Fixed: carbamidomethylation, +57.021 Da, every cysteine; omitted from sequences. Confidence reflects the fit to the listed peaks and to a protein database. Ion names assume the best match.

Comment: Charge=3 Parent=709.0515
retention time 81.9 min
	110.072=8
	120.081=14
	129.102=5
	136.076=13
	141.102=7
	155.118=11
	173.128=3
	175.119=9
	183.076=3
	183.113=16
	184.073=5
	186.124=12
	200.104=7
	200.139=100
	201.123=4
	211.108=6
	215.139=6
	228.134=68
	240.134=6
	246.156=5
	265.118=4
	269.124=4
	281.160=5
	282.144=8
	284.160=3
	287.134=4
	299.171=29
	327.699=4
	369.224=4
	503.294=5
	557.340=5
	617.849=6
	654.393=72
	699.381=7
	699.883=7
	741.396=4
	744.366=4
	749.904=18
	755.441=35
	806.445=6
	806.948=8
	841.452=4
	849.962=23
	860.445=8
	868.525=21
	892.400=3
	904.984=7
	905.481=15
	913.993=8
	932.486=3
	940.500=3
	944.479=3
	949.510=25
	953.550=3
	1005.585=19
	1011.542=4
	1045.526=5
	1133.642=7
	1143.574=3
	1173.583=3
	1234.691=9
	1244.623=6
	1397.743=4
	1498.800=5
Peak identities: y1 175.119, y2 246.156, y5 557.340, y6 654.393, y6++ 327.699, y7 755.441, y8 868.525, y9 1005.585, y9++ 503.294, y10 1133.642, y11 1234.691, y11++ 617.849, y12 1397.743, y12++ 699.381, y13 1498.800, y13++ 749.904, y14++ 806.445, y15++ 849.962, y16++ 913.993, y17++ 949.510, b2 228.134, b3 299.171, b17++ 940.500, y13-NH3++ 741.396, y15-NH3++ 841.452, y16-H2O++ 904.984, y16-NH3++ 905.481, b2-NH3 211.108, b3-H2O 281.160, b3-NH3 282.144, a2 200.139, int SI-CO 173.128, int SI-H2O 183.113, int AQ 200.104, int SI 201.123, int IT 215.139, int TY 265.118, int AQS-H2O 269.124, int AQS 287.134, immonium H 110.072, immonium Y 136.076, y12++ isotope 699.883, y14++ isotope 806.948
Possible sequences:
- NLAQSITYTQHLTPPTIAR (high)
Molecular formula: C94H153N27O29 | Calculated monoisotopic mass: 2124.1328 Da | Error: -0.0 ppm | Bond coverage: 15 of 18 | Protein match: WD40 repeat stress protein/actin interacting protein (A0A0F7SWD4) | Residues: 47-65 | Taxon: Phaffia rhodozyma | Observed mass: 2124.133 Da | Residues the ladder does not order: N1-L2, P15-I17

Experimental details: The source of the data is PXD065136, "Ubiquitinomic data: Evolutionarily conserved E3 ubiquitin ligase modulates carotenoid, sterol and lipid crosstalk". The material is from Phaffia rhodozyma. Recorded for this sample: strain: CBS 6938; material: cells; time: 12 h culture; extract: K-ε-GG ubiquitin remnant peptide enrichment. The enzyme used for digestion was trypsin. The measurements used Q Exactive HF-X as the mass spectrometer and HCD for fragmentation.